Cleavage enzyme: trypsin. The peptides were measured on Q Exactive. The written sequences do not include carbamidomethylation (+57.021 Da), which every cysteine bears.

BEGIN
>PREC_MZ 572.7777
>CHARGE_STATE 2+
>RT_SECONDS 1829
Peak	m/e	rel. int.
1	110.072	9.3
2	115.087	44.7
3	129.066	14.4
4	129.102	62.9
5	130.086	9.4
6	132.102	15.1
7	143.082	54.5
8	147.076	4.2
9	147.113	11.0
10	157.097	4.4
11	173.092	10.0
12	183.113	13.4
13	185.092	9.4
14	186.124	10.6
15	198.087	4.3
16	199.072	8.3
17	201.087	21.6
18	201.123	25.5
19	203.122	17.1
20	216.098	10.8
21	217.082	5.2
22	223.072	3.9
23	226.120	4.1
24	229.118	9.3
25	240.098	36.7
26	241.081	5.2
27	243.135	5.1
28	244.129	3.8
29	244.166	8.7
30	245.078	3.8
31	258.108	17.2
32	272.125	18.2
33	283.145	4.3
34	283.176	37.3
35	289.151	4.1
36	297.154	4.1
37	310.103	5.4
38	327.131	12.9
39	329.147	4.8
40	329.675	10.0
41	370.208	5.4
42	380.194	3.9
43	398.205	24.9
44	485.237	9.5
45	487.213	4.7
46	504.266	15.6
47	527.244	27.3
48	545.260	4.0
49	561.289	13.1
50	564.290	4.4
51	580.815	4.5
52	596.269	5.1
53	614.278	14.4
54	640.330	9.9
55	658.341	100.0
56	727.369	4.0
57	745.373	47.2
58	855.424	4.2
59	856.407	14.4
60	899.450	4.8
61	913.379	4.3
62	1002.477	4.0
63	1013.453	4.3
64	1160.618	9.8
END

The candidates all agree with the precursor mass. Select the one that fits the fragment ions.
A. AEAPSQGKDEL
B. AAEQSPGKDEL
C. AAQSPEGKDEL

B fits best.

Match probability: 99%
Peak assignments: 115.09 [a_2], 132.10 [y_1], 143.08 [b_2], 157.10 [int SP-CO], 173.09 [int AE-CO], 185.09 [int SP], 186.12 [int GK], 198.09 [int QS-H2O], 201.09 [int AE], 216.10 [int QS], 217.08 [int DE-CO], 240.10 [int EQ-H2O], 243.14 [y_2-H2O], 244.13 [a_3], 245.08 [int DE], 258.11 [int EQ], 272.13 [b_3], 283.18 [int PGK], 329.15 [int AEQ], 329.68 [y_6(2+)], 370.21 [int SPGK], 398.21 [int PGKD], 487.21 [b_5], 504.27 [y_4], 527.24 [int PGKDE], 561.29 [y_5], 640.33 [y_6-H2O], 658.34 [y_6], 727.37 [y_7-H2O], 745.37 [y_7], 855.42 [y_8-H2O], 856.41 [y_8-NH3], 1002.48 [y_9], 1013.45 [b_10]